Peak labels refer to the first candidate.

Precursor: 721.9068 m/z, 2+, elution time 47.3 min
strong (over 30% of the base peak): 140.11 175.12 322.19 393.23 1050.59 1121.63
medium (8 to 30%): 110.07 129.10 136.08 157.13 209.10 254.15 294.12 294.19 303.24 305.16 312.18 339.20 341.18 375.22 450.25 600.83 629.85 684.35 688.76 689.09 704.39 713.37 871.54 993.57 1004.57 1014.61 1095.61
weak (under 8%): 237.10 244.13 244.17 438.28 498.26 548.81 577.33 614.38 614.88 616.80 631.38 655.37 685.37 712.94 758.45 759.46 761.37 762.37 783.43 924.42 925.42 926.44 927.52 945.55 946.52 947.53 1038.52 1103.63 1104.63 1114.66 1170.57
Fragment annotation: y1 +R (175.12), y2 +H (312.18), y3 +W (498.26), y5 +SV (684.35), y6 +V (783.43), y8 +PI (993.57), y9 +G (1050.59), y10 +A (1121.63), y11++ +H (629.85), b2 +K(prop)H (322.19), b3 +A (393.23), b4 +G (450.25), b7 +PIV (759.46), b9 +SV (945.55), b2-NH3 (305.16), b3-H2O (375.22), a1 (157.13), a2 (294.19), internal HA (209.10), internal AGPI (339.20), H immonium (110.07)
Best match: K(prop)HAGPIVSVWHR (90%)
Mods: propionylation on K1 | Chemical formula: C67H103N21O15 | Explained intensity: 56% | Backbone bonds with an ion: 9 of 11 | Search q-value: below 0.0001 | From protein: Regulation of nuclear pre-mRNA domain-containing protein 1B (RPRD1B, Q9NQG5) | Protein's organism: Homo sapiens | Measured neutral mass: 1441.799 Da

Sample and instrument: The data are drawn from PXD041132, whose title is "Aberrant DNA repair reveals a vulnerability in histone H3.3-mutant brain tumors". Sample source (organism): Homo sapiens. Recorded for this sample: strain: U2OS; material: cells (histone gel bands from total extract). Enzymatic digestion was performed using trypsin. Fragmentation: HCD; instrument: Q Exactive HF.